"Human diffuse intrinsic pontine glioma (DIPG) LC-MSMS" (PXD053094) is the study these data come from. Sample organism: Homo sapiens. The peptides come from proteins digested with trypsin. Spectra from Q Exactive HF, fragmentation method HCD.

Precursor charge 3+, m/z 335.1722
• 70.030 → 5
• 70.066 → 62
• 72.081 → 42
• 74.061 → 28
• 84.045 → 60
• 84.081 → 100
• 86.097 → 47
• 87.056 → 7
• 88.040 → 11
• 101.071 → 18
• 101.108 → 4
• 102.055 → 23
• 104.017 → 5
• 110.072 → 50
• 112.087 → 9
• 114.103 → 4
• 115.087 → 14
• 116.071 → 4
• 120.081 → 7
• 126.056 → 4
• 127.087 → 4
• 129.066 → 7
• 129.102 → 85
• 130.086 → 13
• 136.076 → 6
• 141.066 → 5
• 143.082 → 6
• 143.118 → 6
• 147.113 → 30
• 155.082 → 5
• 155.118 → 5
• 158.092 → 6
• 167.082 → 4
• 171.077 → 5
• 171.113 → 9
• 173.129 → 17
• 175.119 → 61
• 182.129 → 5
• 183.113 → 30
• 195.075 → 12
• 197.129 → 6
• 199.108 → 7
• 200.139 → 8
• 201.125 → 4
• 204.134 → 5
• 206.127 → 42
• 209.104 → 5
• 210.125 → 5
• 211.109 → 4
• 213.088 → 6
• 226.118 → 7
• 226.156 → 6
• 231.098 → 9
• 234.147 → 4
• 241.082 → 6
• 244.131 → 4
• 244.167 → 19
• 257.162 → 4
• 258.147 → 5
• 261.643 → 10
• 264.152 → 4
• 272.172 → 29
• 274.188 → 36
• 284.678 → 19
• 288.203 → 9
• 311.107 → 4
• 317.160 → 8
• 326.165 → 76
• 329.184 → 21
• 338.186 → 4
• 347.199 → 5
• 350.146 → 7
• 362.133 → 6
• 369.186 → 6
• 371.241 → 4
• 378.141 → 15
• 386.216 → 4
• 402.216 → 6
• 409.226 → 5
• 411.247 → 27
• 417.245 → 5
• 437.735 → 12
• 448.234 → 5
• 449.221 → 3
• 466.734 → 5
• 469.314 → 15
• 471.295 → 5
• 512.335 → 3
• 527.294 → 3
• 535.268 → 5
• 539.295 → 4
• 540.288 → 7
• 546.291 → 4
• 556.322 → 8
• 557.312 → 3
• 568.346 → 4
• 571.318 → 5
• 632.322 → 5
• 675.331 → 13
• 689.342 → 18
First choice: ADKGPSC(+71.04)VR [75%]
Neutral mass: 1002.495 Da
Peak identities: 70.07 Imm-P, 72.08 Imm-V, 84.08 Imm-K-NH3, 88.04 Imm-D, 101.11 Imm-K, 112.09 Imm-R-NH3, 158.09 y(1)-NH3, 175.12 y(1), 226.12 b(5)-H2O^2+, 257.16 y(2)-NH3, 274.19 y(2), 409.23 y(7)^2+, 448.23 y(3), 466.73 y(8)^2+, 535.27 y(4), 632.32 y(5), 689.34 y(6)